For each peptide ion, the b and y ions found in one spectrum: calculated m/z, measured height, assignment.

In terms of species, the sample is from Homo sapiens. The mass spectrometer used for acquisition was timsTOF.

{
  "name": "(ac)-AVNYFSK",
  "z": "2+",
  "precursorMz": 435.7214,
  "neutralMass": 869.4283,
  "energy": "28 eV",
  "ions": [[234.145,100,"y(2)"],[327.166,68,"b(3)"],[381.213,67,"y(3)"],[490.230,53,"b(4)"],[544.277,64,"y(4)"],[637.298,77,"b(5)"],[724.330,33,"b(6)"],[757.388,76,"y(6)"]]
}

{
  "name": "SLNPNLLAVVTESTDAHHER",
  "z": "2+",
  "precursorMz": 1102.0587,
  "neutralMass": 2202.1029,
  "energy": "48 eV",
  "ions": [[441.220,45,"y(3)"],[823.467,62,"b(8)"],[1081.466,35,"y(9)"],[1182.513,63,"y(10)"],[1281.582,100,"y(11)"]]
}

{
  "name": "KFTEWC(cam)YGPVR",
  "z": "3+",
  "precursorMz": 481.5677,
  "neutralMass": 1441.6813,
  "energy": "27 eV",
  "ions": [[274.187,34,"y(2)"],[371.240,95,"y(3)"],[376.181,31,"y(6)^2+"],[426.689,24,"b(6)^2+"],[428.262,100,"y(4)"],[506.261,25,"b(4)"],[584.266,95,"y(9)^2+"],[591.325,69,"y(5)"],[692.340,37,"b(5)"],[751.356,31,"y(6)"],[852.371,48,"b(6)"],[1015.434,29,"b(7)"]]
}

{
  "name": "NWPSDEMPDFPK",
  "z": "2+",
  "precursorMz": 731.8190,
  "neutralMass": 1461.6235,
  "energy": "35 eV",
  "ions": [[244.166,19,"y(2)"],[301.130,20,"b(2)"],[391.234,12,"y(3)"],[398.182,16,"b(3)"],[485.214,23,"b(4)"],[600.241,24,"b(5)"],[603.314,37,"y(5)"],[734.354,33,"y(6)"],[860.324,11,"b(7)"],[863.397,15,"y(7)"],[978.424,20,"y(8)"],[1065.456,12,"y(9)"],[1072.404,13,"b(9)"],[1162.509,100,"y(10)"]]
}

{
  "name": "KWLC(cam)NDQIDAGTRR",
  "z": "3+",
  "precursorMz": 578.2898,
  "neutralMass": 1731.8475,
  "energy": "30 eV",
  "ions": [[280.667,69,"y(5)^2+"],[315.182,33,"b(2)"],[428.266,30,"b(3)"],[473.216,69,"b(7)^2+"],[560.326,36,"y(5)"],[573.286,68,"y(10)^2+"],[588.296,24,"b(4)"],[653.302,43,"y(11)^2+"],[702.339,36,"b(5)"],[709.844,100,"y(12)^2+"],[802.884,73,"y(13)^2+"],[817.366,40,"b(6)"],[916.496,18,"y(8)"],[945.425,43,"b(7)"],[1402.642,22,"b(12)"]]
}